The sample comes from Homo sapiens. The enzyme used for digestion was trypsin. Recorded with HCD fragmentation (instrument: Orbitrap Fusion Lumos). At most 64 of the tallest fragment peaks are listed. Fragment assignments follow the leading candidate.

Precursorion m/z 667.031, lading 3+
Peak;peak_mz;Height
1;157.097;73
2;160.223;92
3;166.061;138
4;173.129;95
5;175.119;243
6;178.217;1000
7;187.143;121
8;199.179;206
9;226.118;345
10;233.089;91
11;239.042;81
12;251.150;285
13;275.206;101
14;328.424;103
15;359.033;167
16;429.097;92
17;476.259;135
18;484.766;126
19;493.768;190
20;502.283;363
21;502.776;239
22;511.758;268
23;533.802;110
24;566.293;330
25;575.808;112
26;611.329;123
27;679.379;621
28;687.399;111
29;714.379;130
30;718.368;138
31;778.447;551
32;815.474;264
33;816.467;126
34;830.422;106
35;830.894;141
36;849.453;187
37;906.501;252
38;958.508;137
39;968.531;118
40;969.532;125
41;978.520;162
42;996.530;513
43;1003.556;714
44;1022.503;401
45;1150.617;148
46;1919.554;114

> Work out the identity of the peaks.
175.119	y1+ +R
566.293	y4+ +YLD
679.379	y5+ +L
778.447	y6+ +V
906.501	y7+ +Q
1003.556	y8+ +P
502.283	y8++
1150.617	y9+ +F
575.808	y9++
251.150	b2+ +IH
849.453	b6+
996.530	b7+ +F
611.329	b9++ +PQ
493.768	y8-NH3++
978.520	b7-H2O+
968.531	a7+
226.118	int(PQ)
969.532	a7+ 13C

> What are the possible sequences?
IHNK(gg)LEFPQVLYLDR 0.99

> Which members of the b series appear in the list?
b2, b6, b7 and b9.

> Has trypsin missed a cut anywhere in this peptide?
None were missed.

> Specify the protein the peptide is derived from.
Ubiquitin carboxyl-terminal hydrolase 25 (USP25, Q9UHP3), residues 389 to 403.

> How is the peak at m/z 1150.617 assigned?
m/z: 1150.617 | Ion: y9+ | Description: the last 9 residues (FPQVLYLDR), charge 1+